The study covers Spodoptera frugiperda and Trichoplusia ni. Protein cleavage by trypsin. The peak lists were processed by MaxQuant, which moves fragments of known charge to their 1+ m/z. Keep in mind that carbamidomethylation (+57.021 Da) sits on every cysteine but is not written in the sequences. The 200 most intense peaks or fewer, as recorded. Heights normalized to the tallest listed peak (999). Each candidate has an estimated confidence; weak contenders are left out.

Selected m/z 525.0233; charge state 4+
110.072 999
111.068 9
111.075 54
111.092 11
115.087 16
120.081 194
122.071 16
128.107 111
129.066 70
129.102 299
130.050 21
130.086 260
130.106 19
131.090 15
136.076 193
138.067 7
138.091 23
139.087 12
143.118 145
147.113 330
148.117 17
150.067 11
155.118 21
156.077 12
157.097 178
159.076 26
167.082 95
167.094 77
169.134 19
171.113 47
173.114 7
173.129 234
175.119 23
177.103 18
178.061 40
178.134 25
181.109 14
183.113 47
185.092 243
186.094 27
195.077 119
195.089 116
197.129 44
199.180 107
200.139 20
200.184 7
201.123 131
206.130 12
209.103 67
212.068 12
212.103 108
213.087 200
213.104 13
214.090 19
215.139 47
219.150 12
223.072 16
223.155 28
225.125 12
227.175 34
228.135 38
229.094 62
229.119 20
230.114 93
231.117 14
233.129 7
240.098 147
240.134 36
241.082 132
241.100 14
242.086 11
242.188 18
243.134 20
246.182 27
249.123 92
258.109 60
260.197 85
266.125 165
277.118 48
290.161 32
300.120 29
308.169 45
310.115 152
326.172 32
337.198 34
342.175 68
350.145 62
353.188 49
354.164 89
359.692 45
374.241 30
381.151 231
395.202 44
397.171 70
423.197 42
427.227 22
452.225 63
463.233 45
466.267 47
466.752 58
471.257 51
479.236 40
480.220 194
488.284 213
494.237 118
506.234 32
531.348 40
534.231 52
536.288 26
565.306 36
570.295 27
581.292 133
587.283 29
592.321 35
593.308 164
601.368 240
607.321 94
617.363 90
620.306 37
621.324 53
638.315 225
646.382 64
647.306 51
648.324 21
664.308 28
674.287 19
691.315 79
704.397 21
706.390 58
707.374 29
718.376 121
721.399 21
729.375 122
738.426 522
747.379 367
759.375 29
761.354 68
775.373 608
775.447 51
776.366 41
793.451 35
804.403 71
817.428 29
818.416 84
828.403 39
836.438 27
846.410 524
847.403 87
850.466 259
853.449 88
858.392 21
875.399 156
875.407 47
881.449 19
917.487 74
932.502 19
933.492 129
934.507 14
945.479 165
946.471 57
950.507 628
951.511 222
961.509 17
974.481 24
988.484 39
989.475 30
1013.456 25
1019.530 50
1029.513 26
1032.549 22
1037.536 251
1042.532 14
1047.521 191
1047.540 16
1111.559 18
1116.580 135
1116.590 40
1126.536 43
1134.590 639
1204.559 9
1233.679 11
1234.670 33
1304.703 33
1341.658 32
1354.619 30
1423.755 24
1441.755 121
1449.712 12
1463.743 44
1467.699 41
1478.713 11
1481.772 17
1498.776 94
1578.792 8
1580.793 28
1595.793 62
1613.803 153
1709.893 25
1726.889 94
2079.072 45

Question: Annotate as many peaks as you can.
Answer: 110.072 imm. H, 111.075 imm. H iso1, 129.102 y1-H2O, 130.086 y1-NH3, 130.106 y1-H2O iso1, 131.090 y1-NH3 iso1, 143.118 int. AV-CO, 147.113 y1, 148.117 y1 iso1, 157.097 int. PS-CO, 167.082 int. PS-H2O, 167.094 int. GH-CO, 169.134 int. VP-CO, 171.113 int. AV, 181.109 int. HA-CO, 185.092 int. PS, 186.094 int. PS iso1, 195.089 int. GH, 197.129 int. VP, 199.180 int. LL-CO, 200.139 int. IN-CO, 200.184 int. LL-CO iso1, 201.123 int. LD-CO, 209.103 int. HA, 213.087 int. PD, 214.090 int. PD iso1, 215.139 int. EL-CO, 225.125 int. EL-H2O, 227.175 int. LL, 228.135 int. IN, 229.094 int. NN, 229.119 int. LD, 230.114 a2, 231.117 a2 iso1, 240.098 b2-H2O, 241.082 b2-NH3, 241.100 b2-H2O iso1, 242.086 b2-NH3 iso1, 242.188 y2-H2O, 243.134 int. EL, 258.109 b2, 260.197 y2, 266.125 int. GHA, 300.120 int. SPD, 308.169 int. HAV, 310.115 int. DGH, 342.175 int. INN, 350.145 int. PDH, 354.164 b3-NH3, 374.241 y3, 381.151 int. DGHA, 397.171 int. PSPD, 423.197 int. LDGH, 427.227 y7 2+, 463.233 int. PDHI, 466.267 b4-H2O, 466.752 y8-H2O 2+, 471.257 y4-NH3, 479.236 int. HINN, 480.220 int. DHIN, 488.284 y4, 534.231 int. PSPDH, 581.292 b5-H2O, 601.368 y5, 638.315 b6-H2O, 647.306 int. PSPDHI, 691.315 int. PDHINN, 738.426 y6, 775.373 b7-H2O, 776.366 b7-H2O iso1, 846.410 b8-H2O, 847.403 b8-NH3, 853.449 y7, 932.502 y8-H2O, 945.479 b9-H2O, 946.471 b9-NH3, 950.507 y8, 951.511 y8 iso1, 1019.530 y9-H2O, 1037.536 y9, 1042.532 b10-H2O, 1116.580 y10-H2O, 1134.590 y10, 1304.703 y12, 1423.755 y13-H2O, 1441.755 y13, 1478.713 b14-H2O, 1498.776 y14, 1595.793 y15-H2O, 1613.803 y15, 1726.889 y16

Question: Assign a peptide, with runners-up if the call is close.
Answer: QELLDGHAVPSPDHINNLK (confident, 99%)

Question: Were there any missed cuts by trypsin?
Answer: Count: 0.

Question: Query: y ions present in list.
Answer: y1, y2, y3, y4, y5, y6, y7, y8, y9, y10, y12, y13, y14, y15 and y16.